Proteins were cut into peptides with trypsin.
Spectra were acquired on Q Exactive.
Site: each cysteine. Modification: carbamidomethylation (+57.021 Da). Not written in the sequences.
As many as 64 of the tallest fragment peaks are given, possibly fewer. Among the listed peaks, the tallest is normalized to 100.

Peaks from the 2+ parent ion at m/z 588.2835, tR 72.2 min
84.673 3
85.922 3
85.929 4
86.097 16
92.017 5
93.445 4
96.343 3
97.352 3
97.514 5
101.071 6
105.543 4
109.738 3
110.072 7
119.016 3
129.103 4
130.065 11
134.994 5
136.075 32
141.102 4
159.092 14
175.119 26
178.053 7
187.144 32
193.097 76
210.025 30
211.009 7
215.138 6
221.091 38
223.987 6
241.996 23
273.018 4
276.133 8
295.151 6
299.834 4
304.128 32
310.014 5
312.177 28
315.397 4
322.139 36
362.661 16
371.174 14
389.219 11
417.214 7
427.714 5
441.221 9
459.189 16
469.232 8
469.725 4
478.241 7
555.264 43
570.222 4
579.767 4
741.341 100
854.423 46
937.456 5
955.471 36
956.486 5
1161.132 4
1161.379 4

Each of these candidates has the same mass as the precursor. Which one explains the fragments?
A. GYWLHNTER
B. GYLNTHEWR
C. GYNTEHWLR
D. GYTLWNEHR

GYTLWNEHR, labeled D.

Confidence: 0.99
What each peak is: imm. L/I = 86.097; imm. H = 110.072; imm. Y = 136.075; imm. W = 159.092; y1 = 175.119; internal TL-CO = 187.144; a2 = 193.097; internal TL = 215.138; b2 = 221.091; y2-NH3 = 295.151; b3-H2O = 304.128; y2 = 312.177; b3 = 322.139; y5-NH3++ = 362.661; y5++ = 371.174; b4-H2O = 417.214; y6++ = 427.714; y3 = 441.221; y7-H2O++ = 469.232; y7-NH3++ = 469.725; y7++ = 478.241; y4 = 555.264; p-NH3++ = 579.767; y5 = 741.341; y6 = 854.423; y7-H2O = 937.456; y7 = 955.471